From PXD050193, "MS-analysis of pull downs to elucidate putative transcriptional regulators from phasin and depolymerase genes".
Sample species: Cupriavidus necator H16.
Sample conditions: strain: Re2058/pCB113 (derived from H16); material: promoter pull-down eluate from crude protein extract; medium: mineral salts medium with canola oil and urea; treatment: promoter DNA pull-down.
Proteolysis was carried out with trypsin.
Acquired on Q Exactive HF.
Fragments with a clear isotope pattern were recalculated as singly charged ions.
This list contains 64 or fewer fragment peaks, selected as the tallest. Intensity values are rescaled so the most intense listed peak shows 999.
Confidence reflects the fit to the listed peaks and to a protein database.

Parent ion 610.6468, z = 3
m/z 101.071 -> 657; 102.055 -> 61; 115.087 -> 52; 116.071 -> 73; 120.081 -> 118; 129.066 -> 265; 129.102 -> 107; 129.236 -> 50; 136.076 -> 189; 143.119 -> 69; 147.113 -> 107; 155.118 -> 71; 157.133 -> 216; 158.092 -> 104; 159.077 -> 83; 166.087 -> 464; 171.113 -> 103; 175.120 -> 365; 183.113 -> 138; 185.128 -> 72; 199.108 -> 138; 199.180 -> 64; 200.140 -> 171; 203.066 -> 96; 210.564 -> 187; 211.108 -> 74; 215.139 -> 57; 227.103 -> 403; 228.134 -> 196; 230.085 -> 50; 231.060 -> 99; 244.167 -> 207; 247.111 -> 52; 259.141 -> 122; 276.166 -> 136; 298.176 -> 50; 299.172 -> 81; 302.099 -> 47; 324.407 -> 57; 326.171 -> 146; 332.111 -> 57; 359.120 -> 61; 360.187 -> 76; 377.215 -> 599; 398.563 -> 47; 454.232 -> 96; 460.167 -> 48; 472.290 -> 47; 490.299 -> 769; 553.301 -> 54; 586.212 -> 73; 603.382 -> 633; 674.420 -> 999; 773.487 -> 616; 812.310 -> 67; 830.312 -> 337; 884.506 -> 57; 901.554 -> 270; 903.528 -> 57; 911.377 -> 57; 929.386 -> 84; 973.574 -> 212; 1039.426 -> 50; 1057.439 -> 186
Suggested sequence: GAN[Deamidated]DTGSPEVQVALLTTR
Confidence: very likely, 95%
Alternatives: -
PTMs: deamidation on N3
Elemental formula: C76H128N22O30
Monoisotopic mass: 1828.9167 Da
Precursor error: +1.0 ppm
Cleavages seen: 12 of 17
From protein: Small ribosomal subunit protein uS15 (rpsO, Q0KCT5)
Location: 18-35
Order not shown by the fragments: G1-A2, N3-D4, G6-E9
Annotation: a2 = 101.071; Imm-E = 102.055; b2 = 129.066; int(VA-CO) = 143.119; int(AL-CO) = 157.133; y1-NH3 = 158.092; int(TG) = 159.077; int(VA) = 171.113; y1 = 175.120; int(AL) = 185.128; int(PE-CO) = 199.108; int(VQ-CO) = 200.140; int(N[Deamidated]D-CO) = 203.066; int(LT) = 215.139; int(PE) = 227.103; int(VQ) = 228.134; int(N[Deamidated]D) = 231.060; y2-NH3 = 259.141; y2 = 276.166; int(QVA) = 299.172; int(AN[Deamidated]D) = 302.099; int(PEV) = 326.171; int(N[Deamidated]DT) = 332.111; b4 = 359.120; y3-NH3 = 360.187; y3 = 377.215; int(PEVQ) = 454.232; b5 = 460.167; y4-H2O = 472.290; y4 = 490.299; int(PEVQV) = 553.301; b7-H2O = 586.212; y5 = 603.382; y6 = 674.420; y7 = 773.487; b9-H2O = 812.310; b9 = 830.312; y8 = 901.554; b10-H2O = 911.377; b10 = 929.386; b11-H2O = 1039.426; b11 = 1057.439